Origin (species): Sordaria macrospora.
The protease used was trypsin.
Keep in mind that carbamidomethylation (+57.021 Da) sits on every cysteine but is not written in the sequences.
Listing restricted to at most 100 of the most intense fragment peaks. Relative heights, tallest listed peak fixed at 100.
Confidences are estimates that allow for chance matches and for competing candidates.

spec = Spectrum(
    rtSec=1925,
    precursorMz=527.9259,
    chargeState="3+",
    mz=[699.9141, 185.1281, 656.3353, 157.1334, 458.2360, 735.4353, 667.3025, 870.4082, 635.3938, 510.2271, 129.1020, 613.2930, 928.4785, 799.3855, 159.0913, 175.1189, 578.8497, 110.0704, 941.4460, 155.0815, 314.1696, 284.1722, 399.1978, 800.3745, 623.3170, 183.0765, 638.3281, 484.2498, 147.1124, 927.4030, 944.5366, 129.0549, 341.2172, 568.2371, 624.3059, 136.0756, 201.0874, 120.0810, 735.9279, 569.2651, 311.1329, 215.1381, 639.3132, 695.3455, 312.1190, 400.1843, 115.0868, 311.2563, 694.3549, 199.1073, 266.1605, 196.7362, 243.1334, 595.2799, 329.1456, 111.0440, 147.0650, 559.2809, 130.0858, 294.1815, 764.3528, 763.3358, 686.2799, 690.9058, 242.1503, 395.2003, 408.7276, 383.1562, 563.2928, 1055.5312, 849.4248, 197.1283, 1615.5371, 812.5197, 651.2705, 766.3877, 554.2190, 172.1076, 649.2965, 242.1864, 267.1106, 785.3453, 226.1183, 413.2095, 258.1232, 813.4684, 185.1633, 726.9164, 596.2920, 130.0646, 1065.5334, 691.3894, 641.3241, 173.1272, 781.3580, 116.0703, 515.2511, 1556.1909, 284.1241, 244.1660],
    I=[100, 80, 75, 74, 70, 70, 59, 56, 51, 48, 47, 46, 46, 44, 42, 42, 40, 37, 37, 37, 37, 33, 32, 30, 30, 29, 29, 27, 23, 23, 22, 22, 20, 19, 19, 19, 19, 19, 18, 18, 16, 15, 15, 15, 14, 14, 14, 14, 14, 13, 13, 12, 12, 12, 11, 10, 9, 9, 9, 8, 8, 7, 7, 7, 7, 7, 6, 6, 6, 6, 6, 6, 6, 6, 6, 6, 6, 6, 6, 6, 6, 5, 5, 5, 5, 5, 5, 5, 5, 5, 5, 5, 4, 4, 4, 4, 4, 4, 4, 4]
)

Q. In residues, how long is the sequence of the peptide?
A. Peptide length = 14 residues.

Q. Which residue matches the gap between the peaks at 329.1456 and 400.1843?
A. It works out to 71.0387, which fits alanine (A) (residue mass 71.0371).

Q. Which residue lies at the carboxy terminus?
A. Lysine [K].

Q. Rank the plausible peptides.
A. QAEAQLAAWEAEHK (confident)

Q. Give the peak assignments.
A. 110.0704 (imm. H), 129.1020 (y1-H2O), 130.0858 (y1-NH3), 147.1124 (y1), 159.0913 (imm. W), 172.1076 (a2), 183.0765 (b2-NH3), 266.1605 (y2-H2O), 284.1722 (y2), 311.1329 (b3-H2O), 312.1190 (b3-NH3), 329.1456 (b3), 383.1562 (b4-NH3), 395.2003 (y3-H2O), 400.1843 (b4), 413.2095 (y3), 484.2498 (y4), 510.2271 (b5-H2O), 595.2799 (y5-H2O), 613.2930 (y5), 623.3170 (b6-H2O), 641.3241 (b6), 694.3549 (b7-H2O), 781.3580 (y6-H2O), 870.4082 (y7), 941.4460 (y8)

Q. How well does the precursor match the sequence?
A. -1.5 ppm, based on a calculated m/z of 527.9267.

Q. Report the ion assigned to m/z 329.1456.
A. For m/z 329.1456, the assignment is b3: the first 3 residues (QAE), charge 1+.